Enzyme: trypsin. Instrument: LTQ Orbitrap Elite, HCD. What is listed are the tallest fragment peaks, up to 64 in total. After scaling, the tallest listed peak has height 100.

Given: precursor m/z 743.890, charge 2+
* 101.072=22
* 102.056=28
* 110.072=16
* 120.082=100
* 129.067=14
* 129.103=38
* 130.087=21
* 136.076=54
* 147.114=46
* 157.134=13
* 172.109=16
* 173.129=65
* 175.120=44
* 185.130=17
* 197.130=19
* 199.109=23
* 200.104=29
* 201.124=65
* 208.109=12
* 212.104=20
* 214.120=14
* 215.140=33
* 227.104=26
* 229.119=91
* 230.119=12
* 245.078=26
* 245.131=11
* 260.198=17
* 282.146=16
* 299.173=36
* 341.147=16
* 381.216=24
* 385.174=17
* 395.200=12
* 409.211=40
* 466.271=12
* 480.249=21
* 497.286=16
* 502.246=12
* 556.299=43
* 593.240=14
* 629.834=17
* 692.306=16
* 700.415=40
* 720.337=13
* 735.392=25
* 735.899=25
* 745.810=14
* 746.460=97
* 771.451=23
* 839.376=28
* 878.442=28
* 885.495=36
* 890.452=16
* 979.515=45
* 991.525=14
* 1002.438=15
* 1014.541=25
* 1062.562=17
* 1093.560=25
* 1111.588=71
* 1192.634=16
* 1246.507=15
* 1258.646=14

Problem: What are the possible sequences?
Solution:
- VEFPENAGNALVAR	confident, 99%

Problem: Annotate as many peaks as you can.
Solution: 120.082 -> imm F | 229.119 -> b2 | 1111.588 -> y11 | 201.124 -> a2 | 175.120 -> y1 | 556.299 -> y11++ | 700.415 -> y7 | 885.495 -> y9 | 299.173 -> internal NAL | 102.056 -> imm E | 1014.541 -> y10 | 771.451 -> y8 | 629.834 -> y12++ | 341.147 -> internal PEN
Likely also present: QPTVAIGAQNVFDK (2+), giving 147.114 -> y1 | 409.211 -> y3 | 878.442 -> y8 | 991.525 -> y9 | 1062.562 -> y10